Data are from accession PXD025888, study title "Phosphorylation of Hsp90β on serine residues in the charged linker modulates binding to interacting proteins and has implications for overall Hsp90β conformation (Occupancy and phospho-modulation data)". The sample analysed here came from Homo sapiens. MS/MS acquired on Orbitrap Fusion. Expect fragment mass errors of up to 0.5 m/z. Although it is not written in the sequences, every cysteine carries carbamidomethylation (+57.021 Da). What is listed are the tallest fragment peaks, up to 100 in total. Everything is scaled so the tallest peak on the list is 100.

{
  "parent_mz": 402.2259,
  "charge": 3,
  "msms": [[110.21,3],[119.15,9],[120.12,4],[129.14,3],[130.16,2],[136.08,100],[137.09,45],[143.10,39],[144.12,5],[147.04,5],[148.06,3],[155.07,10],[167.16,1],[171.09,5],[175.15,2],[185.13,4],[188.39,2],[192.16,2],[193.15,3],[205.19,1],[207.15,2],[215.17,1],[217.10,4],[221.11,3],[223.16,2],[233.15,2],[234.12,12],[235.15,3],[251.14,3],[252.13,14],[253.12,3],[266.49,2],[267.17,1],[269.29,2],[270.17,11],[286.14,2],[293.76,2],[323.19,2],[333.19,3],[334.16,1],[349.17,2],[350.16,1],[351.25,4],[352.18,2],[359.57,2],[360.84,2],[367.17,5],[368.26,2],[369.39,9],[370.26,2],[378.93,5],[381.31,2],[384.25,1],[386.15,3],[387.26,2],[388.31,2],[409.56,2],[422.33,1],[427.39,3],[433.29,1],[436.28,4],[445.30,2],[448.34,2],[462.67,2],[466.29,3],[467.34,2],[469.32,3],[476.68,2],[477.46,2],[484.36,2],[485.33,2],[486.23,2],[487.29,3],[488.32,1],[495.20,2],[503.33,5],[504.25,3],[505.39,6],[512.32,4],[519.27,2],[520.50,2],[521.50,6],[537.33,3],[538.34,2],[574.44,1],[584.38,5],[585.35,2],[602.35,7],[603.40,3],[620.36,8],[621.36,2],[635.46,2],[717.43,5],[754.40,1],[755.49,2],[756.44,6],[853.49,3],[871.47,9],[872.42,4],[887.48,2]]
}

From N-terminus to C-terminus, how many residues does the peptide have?
The peptide is 10 residues long.

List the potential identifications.
YGIDK(+8)DK(+8)VDK(+8)
Assignment confidence: high

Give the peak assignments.
155.07 -> y1; 270.17 -> y2; 369.39 -> y3; 505.39 -> y4; 620.36 -> y5; 756.44 -> y6; 378.93 -> y6++; 871.47 -> y7; 436.28 -> y7++; 521.50 -> y9++; 221.11 -> b2; 252.13 -> y2-H2O; 487.29 -> y4-H2O; 193.15 -> a2; 136.08 -> immonium Y; 370.26 -> y3 iso1; 621.36 -> y5 iso1; 872.42 -> y7 iso1

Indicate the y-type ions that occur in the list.
y1, y2, y3, y4, y5, y6, y7 and y9.

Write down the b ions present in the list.
b2.